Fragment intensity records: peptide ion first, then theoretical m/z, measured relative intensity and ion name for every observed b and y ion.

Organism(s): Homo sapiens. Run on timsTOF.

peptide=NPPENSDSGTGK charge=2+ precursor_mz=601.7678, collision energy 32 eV
449.235	46	y5
651.294	41	y7
754.300	100	b7
765.337	57	y8
991.433	61	y10

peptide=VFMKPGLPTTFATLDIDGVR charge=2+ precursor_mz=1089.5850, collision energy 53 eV
331.209	68	y3
378.185	52	b3
506.280	52	b4
559.320	100	y5
660.354	61	b6
773.438	80	b7
888.479	65	y8
1405.732	8	y13
1672.891	24	y16

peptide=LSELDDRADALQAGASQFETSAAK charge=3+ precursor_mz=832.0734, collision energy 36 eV
218.150	31	y2
289.187	29	y3
330.166	26	b3
376.219	22	y4
441.222	32	y8^2+
443.250	52	b4
477.267	31	y5
484.738	27	y9^2+
543.757	34	b10^2+
548.767	39	y11^2+
558.277	14	b5
584.286	59	y12^2+
600.299	38	b11^2+
606.309	35	y6
648.315	27	y13^2+
664.328	100	b12^2+
673.304	26	b6
699.847	63	b13^2+
704.857	51	y14^2+
728.357	35	b14^2+
740.376	29	y15^2+
753.378	57	y7
763.876	11	b15^2+
807.392	56	b16^2+
829.405	24	b7
833.408	36	y17^2+
871.421	21	b17^2+
881.436	29	y8
911.458	34	y18^2+
944.955	35	b18^2+
968.468	31	y9
1009.477	9	b19^2+
1015.469	33	b9
1026.485	25	y20^2+
1039.505	10	y10
1083.027	28	y21^2+
1086.506	35	b10
1096.527	38	y11
1139.035	32	b22^2+
1147.548	26	y22^2+
1167.564	23	y12
1191.064	34	y23^2+
1199.590	40	b11
1295.623	17	y13
1327.649	21	b12
1398.686	6	b13
1455.707	4	b14

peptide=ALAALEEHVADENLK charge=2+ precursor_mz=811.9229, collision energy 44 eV
185.128	92	b2
256.166	45	b3
327.203	57	b4
374.240	62	y3
440.287	9	b5
503.282	51	y4
569.329	35	b6
618.309	52	y5
689.346	41	y6
698.372	100	b7
788.415	50	y7
835.431	37	b8
925.474	94	y8
934.499	77	b9
1005.536	7	b10
1054.516	55	y9
1120.563	45	b11
1183.559	30	y10
1296.643	36	y11
1438.717	18	y13

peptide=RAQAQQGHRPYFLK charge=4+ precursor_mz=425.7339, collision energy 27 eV
356.204	44	b3
407.265	84	y3
427.241	79	b4
480.774	98	y7^2+
555.300	100	b5
573.314	91	y9^2+
667.381	64	y5
740.380	57	b7
823.482	64	y6
960.541	54	y7

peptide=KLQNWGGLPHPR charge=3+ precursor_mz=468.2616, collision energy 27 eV
253.645	97	y4^2+
272.172	55	y2
338.698	83	y6^2+
364.198	79	b6^2+
409.231	53	y3
484.288	27	b4
506.283	60	y4
517.270	100	y9^2+
566.307	74	b10^2+
619.367	29	y5
637.841	63	y11^2+
670.367	23	b5
676.389	50	y6
727.389	16	b6
733.410	40	y7
784.410	37	b7
897.494	38	b8
919.490	32	y8
1033.533	83	y9

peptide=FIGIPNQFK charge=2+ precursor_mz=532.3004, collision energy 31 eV
261.160	33	b2
294.181	38	y2
318.181	34	b3
422.240	21	y3
536.283	39	y4
633.336	100	y5
770.420	23	b7
803.441	56	y7
916.525	18	y8

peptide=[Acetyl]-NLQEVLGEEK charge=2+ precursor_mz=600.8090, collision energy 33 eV
462.219	58	y4
527.246	100	b4
575.304	57	y5
626.314	83	b5
674.372	45	y6
739.398	48	b6
796.420	44	b7
803.415	48	y7
931.473	78	y8
1054.505	14	b9